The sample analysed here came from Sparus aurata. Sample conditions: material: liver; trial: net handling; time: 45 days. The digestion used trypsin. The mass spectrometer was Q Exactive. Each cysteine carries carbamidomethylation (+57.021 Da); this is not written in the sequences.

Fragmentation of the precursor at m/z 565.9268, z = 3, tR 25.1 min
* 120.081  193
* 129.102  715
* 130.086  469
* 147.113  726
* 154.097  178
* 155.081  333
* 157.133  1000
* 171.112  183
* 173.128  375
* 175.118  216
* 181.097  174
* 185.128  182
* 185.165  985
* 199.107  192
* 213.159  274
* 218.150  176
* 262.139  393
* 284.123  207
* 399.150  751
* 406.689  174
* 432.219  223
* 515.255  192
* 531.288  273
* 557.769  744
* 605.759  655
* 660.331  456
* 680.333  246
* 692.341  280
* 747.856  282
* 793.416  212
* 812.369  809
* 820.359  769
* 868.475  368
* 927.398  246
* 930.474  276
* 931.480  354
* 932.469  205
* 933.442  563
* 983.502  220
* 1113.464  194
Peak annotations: y1+ +K (147.113), y2+ +A (218.150), y7+ (812.369), y7++ (406.689), y8+ +D (927.398), y10+ +GE (1113.464), y11++ +P (605.759), b2+ +VL (213.159), y1-H2O+ (129.102), y1-NH3+ (130.086), a2+ (185.165), internal PGE (284.123), internal DPGE (399.150)
Putative peptide: VLTGDPGEDPECHAAK
Chance of being right: 0.90
Lower-ranked matches: none in contention
PTMs: only the fixed ones
Monoisotopic mass: 1694.7570 Da
Error: +0.9 ppm
Share of listed intensity explained: 41%
Bonds covered: 7 of 15
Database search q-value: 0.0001
From protein: Importin 7 (IPO7, A0A671WA35)
Location: 725-740
Organism: Sparus aurata
Precursor neutral mass: 1694.759 Da
Order not fixed by the main ion series: V1-L2, T3-D5, G7-E8, P10-A14